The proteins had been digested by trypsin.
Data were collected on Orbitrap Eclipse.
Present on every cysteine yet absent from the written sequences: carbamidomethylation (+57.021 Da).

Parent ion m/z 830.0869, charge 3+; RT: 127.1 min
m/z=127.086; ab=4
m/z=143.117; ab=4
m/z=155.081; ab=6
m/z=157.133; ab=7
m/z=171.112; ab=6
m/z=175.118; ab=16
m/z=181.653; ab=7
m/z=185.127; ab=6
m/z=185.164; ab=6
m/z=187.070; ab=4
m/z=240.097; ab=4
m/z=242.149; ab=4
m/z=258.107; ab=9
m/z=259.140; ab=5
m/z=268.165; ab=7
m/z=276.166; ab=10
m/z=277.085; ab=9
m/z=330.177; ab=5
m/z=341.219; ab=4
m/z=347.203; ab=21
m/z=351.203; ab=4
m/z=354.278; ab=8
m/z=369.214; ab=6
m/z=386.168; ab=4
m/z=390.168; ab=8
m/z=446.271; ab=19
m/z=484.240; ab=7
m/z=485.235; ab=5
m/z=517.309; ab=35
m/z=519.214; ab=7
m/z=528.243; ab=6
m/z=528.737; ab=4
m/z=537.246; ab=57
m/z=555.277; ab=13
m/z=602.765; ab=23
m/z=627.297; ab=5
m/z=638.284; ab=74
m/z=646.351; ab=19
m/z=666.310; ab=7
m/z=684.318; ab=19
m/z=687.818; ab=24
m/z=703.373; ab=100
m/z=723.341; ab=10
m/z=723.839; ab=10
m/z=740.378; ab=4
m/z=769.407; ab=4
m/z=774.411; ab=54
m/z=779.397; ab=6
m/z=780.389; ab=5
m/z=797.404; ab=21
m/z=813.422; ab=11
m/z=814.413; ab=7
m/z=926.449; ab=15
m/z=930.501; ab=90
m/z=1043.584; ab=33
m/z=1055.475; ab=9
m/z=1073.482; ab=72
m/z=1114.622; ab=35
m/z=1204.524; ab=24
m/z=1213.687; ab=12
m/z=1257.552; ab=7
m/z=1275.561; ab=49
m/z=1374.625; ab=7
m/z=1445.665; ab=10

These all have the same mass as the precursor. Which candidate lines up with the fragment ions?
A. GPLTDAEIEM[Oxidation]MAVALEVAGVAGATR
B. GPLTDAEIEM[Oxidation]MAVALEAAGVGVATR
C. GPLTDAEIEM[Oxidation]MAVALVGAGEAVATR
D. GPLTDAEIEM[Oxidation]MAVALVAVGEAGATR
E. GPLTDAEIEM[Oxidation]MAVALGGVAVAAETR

C fits best.

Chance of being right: 98%
Annotation:
127.086 a2
143.117 int. AV-CO
155.081 b2
157.133 int. AL-CO
171.112 int. AV
175.118 y1
185.127 int. AL
187.070 int. DA
240.097 int. AGE-H2O
242.149 int. AVA
258.107 int. AGE
259.140 y2-NH3
268.165 b3
276.166 y2
277.085 int. EM[Oxidation]
330.177 y3-NH3
341.219 a4
347.203 y3
351.203 b4-H2O
369.214 b4
390.168 int. IEM[Oxidation]
446.271 y4
484.240 b5
517.309 y5
519.214 int. EIEM[Oxidation]
555.277 b6
627.297 int. PLTDAE
646.351 y6
666.310 b7-H2O
684.318 b7
703.373 y7
769.407 a8
774.411 y8
779.397 b8-H2O
797.404 b8
813.422 y9-H2O
926.449 b9
930.501 y10
1043.584 y11
1055.475 b10-H2O
1073.482 b10
1114.622 y12
1204.524 b11
1213.687 y13
1257.552 b12-H2O
1275.561 b12
1374.625 b13
1445.665 b14